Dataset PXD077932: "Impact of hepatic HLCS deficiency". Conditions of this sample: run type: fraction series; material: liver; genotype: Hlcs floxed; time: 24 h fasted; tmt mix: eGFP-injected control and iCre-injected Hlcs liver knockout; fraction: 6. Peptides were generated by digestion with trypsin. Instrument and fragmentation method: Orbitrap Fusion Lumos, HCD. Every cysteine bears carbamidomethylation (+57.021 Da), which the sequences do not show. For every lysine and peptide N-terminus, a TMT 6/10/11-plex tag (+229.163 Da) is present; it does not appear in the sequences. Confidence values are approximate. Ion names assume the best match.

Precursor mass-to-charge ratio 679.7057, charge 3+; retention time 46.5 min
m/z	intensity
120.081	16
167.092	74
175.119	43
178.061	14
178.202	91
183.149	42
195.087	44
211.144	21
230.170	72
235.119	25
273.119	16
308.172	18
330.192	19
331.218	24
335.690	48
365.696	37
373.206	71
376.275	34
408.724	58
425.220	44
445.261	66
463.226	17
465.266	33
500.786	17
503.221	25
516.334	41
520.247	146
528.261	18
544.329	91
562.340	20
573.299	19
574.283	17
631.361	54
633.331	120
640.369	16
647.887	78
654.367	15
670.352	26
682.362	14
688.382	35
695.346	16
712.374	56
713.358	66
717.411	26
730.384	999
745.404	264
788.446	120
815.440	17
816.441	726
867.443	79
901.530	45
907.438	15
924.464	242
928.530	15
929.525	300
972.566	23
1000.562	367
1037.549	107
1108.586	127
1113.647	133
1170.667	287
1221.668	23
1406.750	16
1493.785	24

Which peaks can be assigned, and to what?
167.092 → int GH-28
175.119 → y1
183.149 → int PL-28
195.087 → int GH
211.144 → int PL
230.170 → intact tag
235.119 → int HP
273.119 → int SGGA
308.172 → int LGH
331.218 → b1
365.696 → y8(2+)
425.220 → y9-18(2+)
445.261 → b2
463.226 → y5
503.221 → y6-17
516.334 → a3
520.247 → y6
544.329 → b3
631.361 → b4
633.331 → y7
654.367 → b12(2+)
688.382 → b5
712.374 → y8-18
713.358 → y8-17
717.411 → a6
730.384 → y8
745.404 → b6
788.446 → a7
816.441 → b7
867.443 → y9
901.530 → a8
907.438 → y10-17
924.464 → y10
929.525 → b8
972.566 → a9
1000.562 → b9
1037.549 → y11
1108.586 → y12
1113.647 → b10
1170.667 → b11
1221.668 → y13
1406.750 → y16
1493.785 → y17

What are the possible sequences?
TNVSGGAIALGHPLGGSGSR [very strong]

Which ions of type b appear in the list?
b1, b2, b3, b4, b5, b6, b7, b8, b9, b10, b11 and b12.

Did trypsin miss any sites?
No missed sites.

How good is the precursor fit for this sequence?
The m/z calculates to 679.7061, so the error is -0.6 ppm.